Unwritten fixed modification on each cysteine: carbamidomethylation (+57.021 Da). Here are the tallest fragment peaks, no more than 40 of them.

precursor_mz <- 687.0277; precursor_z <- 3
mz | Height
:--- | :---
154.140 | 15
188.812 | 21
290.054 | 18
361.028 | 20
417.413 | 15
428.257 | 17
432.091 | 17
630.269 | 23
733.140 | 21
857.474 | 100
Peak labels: {"857.474": "y9", "630.269": "b5", "428.257": "y4-H2O"}
Likeliest peptide: M[Oxidation]RPNDKVVVM[Oxidation]PSGAVGEIK (low, 60%); anything else (low, 40%)
Measured neutral mass: 2058.061 Da

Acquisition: Taxon: Nitrososphaera viennensis EN76. Sample details: strain: EN76; material: cells; treatment: copper limitation (TETA chelator); time: 13 days; extract: TRIzol protein extract. Peptides were generated by digestion with trypsin. Note that the instrument was Q Exactive Plus. Charge deconvolution was applied to those fragments whose charge was readable.